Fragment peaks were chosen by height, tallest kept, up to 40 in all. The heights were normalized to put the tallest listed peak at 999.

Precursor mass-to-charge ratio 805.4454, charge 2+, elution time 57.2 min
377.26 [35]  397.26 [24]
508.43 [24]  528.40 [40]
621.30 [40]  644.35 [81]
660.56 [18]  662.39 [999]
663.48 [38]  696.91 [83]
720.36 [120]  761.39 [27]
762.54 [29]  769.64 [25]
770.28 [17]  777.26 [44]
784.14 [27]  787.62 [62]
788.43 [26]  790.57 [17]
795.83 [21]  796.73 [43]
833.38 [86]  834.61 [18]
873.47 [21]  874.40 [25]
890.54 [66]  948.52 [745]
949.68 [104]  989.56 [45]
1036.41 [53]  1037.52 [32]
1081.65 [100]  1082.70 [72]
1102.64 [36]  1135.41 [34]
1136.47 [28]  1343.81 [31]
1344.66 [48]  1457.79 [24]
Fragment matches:
662.39	y6
948.52	b8
720.36	b6
949.68	b8 isotope
833.38	b7
644.35	y6-H2O
890.54	y8
1344.66	b12
989.56	y9
777.26	y7
621.30	b5
663.48	y6 isotope
1102.64	y10
377.26	b3-H2O
1343.81	y12
1457.79	b13
508.43	b4
873.47	y8-NH3
Potential peptides: {"HEQILVLDPPSDLK[Label:13C(6)]": 0.99}
Elemental formula: C66[13C]6H118N18O23
Calculated mass: 1608.8819 Da
Explained intensity: 76%
Bonds covered: 8 of 13
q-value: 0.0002
Protein: Vesicle-associated membrane protein-associated protein A (Vapa, Q9WV55)

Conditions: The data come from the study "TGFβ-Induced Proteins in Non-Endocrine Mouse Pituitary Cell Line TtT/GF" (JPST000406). Origin (species): Mus musculus. Sample conditions: strain: TtT/GF; material: cultured cells; silac mix: vehicle (light) and TGFβ (heavy); fraction: fraction 4. Protein cleavage by trypsin. Instrument: LTQ Orbitrap. Expect fragment mass errors of up to 0.5 m/z.